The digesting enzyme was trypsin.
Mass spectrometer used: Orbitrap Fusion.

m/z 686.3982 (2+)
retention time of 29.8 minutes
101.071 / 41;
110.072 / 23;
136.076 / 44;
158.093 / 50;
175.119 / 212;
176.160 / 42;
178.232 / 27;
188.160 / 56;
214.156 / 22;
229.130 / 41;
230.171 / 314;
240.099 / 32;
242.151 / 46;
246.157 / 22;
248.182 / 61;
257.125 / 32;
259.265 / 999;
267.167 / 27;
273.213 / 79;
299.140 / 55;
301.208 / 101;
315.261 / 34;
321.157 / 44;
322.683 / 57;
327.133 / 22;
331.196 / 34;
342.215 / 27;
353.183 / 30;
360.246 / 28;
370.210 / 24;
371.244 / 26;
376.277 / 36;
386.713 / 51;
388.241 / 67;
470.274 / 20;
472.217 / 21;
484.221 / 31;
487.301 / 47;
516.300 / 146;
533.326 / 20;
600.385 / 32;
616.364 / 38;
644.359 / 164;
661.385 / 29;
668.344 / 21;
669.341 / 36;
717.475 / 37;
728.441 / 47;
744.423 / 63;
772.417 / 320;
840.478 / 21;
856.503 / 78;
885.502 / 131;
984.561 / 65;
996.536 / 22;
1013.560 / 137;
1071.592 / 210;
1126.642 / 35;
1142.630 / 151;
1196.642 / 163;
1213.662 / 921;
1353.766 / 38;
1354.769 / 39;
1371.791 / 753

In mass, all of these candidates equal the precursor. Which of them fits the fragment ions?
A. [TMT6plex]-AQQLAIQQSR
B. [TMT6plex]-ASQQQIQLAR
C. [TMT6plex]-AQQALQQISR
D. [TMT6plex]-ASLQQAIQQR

Answer: B
Matched b and y ions per candidate: 3 for A, 16 for B, 4 for C and 5 for D.

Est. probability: 0.99
Matched peaks: imm(Q) at 101.07, y1-17 at 158.09, y1 at 175.12, y2-17 at 229.13, cleaved tag at 230.17, y2 at 246.16, a1 at 273.21, b1 at 301.21, y3-17 at 342.22, a2 at 360.25, internal-QQI at 370.21, b2 at 388.24, y4-17 at 470.27, internal-SQQQ at 472.22, y4 at 487.30, b3 at 516.30, y5 at 600.39, a4 at 616.36, b4 at 644.36, y6 at 728.44, a5 at 744.42, b5 at 772.42, y7 at 856.50, b6 at 885.50, y8 at 984.56, b7-17 at 996.54, b7 at 1013.56, y9 at 1071.59, b8 at 1126.64, precursor at 1371.79